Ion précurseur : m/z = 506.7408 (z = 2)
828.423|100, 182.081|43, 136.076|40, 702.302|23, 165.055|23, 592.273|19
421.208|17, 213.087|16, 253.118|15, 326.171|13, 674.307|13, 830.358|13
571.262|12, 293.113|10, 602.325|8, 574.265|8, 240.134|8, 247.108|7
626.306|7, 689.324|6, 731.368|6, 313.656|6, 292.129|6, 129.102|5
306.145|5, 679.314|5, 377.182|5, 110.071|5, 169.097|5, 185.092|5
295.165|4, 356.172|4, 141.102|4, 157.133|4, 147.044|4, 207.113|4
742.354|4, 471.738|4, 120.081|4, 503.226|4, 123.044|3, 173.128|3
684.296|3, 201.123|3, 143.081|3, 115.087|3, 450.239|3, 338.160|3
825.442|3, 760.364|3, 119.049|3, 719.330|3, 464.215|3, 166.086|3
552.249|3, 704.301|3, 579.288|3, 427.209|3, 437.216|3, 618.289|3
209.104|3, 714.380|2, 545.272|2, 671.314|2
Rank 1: AAYASQPAAY, secure
Modifications: none | Chemical formula: C46H65N11O15 | Bonds covered: 8 of 9 | Organism: Homo sapiens | Measured neutral mass: 1011.467 Da | Residues the ladder does not order: none
Peak labels: 115.09 is a2 | 136.08 is immonium Y | 143.08 is b2 | 182.08 is y1 | 240.13 is internal PAA | 253.12 is y2 | 306.15 is b3 | 377.18 is b4 | 421.21 is y4 | 464.22 is b5 | 574.27 is b6-H2O | 592.27 is b6 | 618.29 is y6-H2O | 671.31 is b7-H2O | 689.32 is b7 | 742.35 is b8-H2O | 760.36 is b8
Likely co-fragmented peptide: FAHASGMQY (2+), giving 356.17 is b3 | 427.21 is b4 | 571.26 is b6 | 702.30 is b7 | 830.36 is b8

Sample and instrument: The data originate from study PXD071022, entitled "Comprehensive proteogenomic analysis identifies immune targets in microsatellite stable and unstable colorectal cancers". The origin of the sample is Homo sapiens. Sample details: material: primary tumor tissue (colon); clinical group: colorectal adenocarcinoma; extract: HLA class I peptides (W6/32 immunoprecipitation). Prep note: protease digestion skipped. Instrument of acquisition: Orbitrap Ascend.